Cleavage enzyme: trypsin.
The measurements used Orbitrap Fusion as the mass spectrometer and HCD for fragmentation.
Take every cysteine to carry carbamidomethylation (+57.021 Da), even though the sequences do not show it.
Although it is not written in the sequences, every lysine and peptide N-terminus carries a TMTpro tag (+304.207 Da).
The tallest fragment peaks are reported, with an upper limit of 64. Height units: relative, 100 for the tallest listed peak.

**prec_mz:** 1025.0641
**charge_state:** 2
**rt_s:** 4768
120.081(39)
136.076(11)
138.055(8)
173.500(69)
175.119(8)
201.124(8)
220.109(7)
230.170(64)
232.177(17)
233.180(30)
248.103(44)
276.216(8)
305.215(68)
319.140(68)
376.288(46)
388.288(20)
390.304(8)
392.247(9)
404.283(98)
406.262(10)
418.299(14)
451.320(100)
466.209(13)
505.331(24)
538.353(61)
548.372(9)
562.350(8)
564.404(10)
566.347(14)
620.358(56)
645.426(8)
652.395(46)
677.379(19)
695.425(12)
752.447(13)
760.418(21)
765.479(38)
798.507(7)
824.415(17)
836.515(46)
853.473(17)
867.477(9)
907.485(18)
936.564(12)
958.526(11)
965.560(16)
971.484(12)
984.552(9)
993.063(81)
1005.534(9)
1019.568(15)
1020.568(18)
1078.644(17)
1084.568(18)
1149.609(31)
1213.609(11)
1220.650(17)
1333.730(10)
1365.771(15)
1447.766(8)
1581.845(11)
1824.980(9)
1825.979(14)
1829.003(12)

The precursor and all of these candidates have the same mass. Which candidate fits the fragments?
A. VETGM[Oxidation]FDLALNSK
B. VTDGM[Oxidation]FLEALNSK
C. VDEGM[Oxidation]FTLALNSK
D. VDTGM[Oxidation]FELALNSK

Choice B (VTDGM[Oxidation]FLEALNSK). Ion matches (b and y): 7 for A, 15 for B, 7 for C and 12 for D.

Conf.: 99%
What each peak is: 120.081 immonium F, 305.215 tag ion, 376.288 a1, 404.283 b1, 451.320 y1, 505.331 b2, 538.353 y2, 620.358 b3, 652.395 y3, 677.379 b4, 760.418 b5-CH4SO, 765.479 y4, 824.415 b5, 836.515 y5, 907.485 b6-CH4SO, 965.560 y6, 971.484 b6, 993.063 parent-CH4SO²⁺, 1020.568 b7-CH4SO, 1078.644 y7, 1084.568 b7, 1149.609 b8-CH4SO, 1213.609 b8, 1220.650 b9-CH4SO, 1333.730 b10-CH4SO, 1365.771 y10-CH4SO, 1581.845 y12-CH4SO